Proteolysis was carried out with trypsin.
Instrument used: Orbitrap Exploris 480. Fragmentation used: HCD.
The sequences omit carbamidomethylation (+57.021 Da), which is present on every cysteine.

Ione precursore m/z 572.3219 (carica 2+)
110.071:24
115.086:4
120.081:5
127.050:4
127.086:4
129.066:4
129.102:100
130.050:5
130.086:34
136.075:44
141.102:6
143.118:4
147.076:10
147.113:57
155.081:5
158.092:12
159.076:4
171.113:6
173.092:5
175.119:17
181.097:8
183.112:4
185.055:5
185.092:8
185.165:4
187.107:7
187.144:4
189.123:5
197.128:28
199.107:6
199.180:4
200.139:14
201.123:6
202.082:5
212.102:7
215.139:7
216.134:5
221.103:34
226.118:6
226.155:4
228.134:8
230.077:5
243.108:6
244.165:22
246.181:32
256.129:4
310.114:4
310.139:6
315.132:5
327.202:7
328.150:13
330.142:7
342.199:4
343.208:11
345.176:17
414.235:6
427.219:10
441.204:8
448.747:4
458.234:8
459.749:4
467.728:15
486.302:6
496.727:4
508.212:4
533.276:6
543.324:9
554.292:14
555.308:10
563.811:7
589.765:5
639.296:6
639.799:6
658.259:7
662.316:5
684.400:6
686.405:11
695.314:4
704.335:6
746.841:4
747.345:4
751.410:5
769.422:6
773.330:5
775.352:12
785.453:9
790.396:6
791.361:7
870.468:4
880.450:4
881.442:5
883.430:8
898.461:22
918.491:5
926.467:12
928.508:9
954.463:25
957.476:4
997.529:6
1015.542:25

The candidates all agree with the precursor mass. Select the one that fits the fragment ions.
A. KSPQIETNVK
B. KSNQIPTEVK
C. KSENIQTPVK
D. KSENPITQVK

It is B, KSNQIPTEVK. b and y ions that find a matching peak: 7 for A, 10 for B, 8 for C and 8 for D.

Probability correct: 0.99
Annotation: y1-H2O = 129.102; y1-NH3 = 130.086; y1 = 147.113; b2-NH3 = 199.107; b2 = 216.134; y2 = 246.181; internal PTE-H2O = 310.139; internal PTE = 328.150; internal SNQ = 330.142; internal PTEV = 427.219; b4-NH3 = 441.204; b4 = 458.234; b5-NH3 = 554.292; y5-H2O = 555.308; prec-NH3²⁺ = 563.811; y6 = 686.405; b7-H2O = 751.410; b7 = 769.422; a8 = 870.468; b8-H2O = 880.450; b8-NH3 = 881.442; b8 = 898.461; y8 = 928.508; b9 = 997.529; y9 = 1015.542